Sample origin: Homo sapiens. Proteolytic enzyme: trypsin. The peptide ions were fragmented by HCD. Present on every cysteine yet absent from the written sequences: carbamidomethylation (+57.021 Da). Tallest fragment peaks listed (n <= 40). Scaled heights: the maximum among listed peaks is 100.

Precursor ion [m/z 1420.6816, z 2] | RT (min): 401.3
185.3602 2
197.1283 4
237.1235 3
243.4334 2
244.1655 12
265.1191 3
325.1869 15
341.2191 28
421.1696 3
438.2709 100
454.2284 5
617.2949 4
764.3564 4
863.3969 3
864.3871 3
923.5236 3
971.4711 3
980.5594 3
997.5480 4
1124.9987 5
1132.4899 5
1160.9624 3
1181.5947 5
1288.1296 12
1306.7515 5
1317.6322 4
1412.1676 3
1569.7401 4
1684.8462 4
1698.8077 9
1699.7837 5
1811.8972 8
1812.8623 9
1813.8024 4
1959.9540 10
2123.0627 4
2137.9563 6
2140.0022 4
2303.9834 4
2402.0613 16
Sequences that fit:
#1 TYPVQEYFLEDCIQMTHFVPPPK at M+1 - 90%
PTMs: only the fixed ones
Elemental formula: C132H191N29O37S2
Share of listed intensity explained: 74%
Bond coverage: 8 of 22
Protein match: ATP-dependent RNA helicase A (DHX9, Q08211)
Species: Homo sapiens
Measured neutral mass: 2839.349 Da (M+1 peak)
Residues whose order the peaks leave open: T1-Y2, P3-F8, D11-I13, Q14-V19, P22-K23
Fragment annotation: 438.2709 [y_4] | 341.2191 [y_3] | 2402.0613 [b_19] | 325.1869 [int(PVQ)] | 244.1655 [y_2] | 1288.1296 [y_21²⁺] | 1698.8077 [y_14] | 1811.8972 [y_15] | 2137.9563 [b_17-H2O] | 1181.5947 [y_10] | 454.2284 [int(PVQE)] | 617.2949 [int(PVQEY)] | 197.1283 [int(PV)] | 1569.7401 [y_13] | 971.4711 [y_16-NH3²⁺] | 864.3871 [b_7-NH3] | 863.3969 [b_7-H2O] | 421.1696 [int(QEY)] | 237.1235 [a_2] | 265.1191 [b_2]